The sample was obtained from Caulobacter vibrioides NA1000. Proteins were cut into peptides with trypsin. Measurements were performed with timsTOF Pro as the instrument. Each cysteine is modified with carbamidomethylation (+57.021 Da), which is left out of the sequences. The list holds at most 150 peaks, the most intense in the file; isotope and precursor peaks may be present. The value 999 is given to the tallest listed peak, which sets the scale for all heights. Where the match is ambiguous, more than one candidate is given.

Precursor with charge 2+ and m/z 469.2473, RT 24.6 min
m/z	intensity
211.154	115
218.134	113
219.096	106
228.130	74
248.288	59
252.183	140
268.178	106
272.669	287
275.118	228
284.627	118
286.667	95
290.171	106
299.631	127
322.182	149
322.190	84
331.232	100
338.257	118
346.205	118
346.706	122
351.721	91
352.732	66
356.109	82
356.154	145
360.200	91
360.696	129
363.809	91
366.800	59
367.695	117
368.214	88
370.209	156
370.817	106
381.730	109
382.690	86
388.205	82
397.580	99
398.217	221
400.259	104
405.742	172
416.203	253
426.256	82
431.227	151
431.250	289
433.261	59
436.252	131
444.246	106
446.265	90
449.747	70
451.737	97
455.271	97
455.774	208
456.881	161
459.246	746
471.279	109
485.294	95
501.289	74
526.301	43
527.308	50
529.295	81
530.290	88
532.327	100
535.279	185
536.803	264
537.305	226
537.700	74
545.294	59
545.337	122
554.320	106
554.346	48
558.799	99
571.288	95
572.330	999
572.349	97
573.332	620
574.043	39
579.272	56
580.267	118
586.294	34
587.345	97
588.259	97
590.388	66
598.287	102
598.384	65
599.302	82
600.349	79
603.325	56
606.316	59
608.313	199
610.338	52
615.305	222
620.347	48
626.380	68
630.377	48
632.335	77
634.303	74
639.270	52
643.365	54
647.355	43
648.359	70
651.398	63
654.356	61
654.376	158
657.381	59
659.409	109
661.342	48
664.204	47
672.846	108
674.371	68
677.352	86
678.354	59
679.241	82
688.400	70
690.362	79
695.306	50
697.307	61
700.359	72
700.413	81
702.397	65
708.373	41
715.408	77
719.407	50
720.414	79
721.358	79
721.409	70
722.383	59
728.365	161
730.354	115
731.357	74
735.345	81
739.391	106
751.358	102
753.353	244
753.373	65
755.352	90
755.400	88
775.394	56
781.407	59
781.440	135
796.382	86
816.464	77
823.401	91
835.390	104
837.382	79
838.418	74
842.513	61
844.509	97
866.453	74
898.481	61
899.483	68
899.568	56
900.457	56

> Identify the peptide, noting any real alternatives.
ALHHLFAE [95%]

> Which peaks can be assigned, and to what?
{"219.10": "y2", "286.67": "b5^2", "322.19": "b3", "360.20": "b6^2", "388.21": "int. LHH", "398.22": "int. HLF", "431.25": "a4", "459.25": "b4", "501.29": "int. LHHL", "535.28": "int. HHLF", "554.32": "b5-H2O", "572.33": "b5", "573.33": "b5 M+1", "598.29": "y5-H2O", "719.41": "b6", "735.35": "y6-H2O", "753.35": "y6", "866.45": "y7"}

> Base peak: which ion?
Identity of m/z 572.330: b5 - the first 5 residues (ALHHL), charge 1+.

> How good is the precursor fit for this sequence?
Computed m/z 469.2482, giving -1.8 ppm error.